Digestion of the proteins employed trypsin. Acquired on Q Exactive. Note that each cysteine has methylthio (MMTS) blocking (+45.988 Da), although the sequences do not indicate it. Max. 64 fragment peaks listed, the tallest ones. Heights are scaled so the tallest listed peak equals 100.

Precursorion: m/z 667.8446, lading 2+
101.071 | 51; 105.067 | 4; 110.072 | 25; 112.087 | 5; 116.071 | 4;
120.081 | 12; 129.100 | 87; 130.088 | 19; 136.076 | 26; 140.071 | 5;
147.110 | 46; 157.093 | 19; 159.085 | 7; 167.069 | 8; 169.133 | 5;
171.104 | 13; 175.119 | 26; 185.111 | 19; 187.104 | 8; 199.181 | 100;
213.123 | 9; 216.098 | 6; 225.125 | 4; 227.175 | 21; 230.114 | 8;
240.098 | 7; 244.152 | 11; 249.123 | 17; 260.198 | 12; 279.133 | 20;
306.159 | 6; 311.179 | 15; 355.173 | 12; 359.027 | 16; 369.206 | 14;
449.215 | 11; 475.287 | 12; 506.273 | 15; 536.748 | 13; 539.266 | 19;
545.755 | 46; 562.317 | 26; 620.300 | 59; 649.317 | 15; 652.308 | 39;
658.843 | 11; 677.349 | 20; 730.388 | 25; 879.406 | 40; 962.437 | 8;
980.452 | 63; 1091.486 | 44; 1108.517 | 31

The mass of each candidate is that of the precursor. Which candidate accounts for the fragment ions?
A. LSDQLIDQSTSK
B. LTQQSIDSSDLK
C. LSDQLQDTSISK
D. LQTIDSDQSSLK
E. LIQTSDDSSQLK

Answer: E
Number of matched b and y ions: 0 for A, 1 for B, 0 for C, 4 for D and 8 for E.

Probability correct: 0.99
Fragment matches:
mz,ion
199.181,a2+
980.452,y9+
101.071,immonium Q
545.755,y10-H2O++
1091.486,y10-NH3+
879.406,y8+
1108.517,y10+
562.317,y5+
227.175,b2+
677.349,y6+
130.088,y1-NH3+
260.198,y2+
475.287,y4+
658.843,precursor-H2O++
962.437,y9-H2O+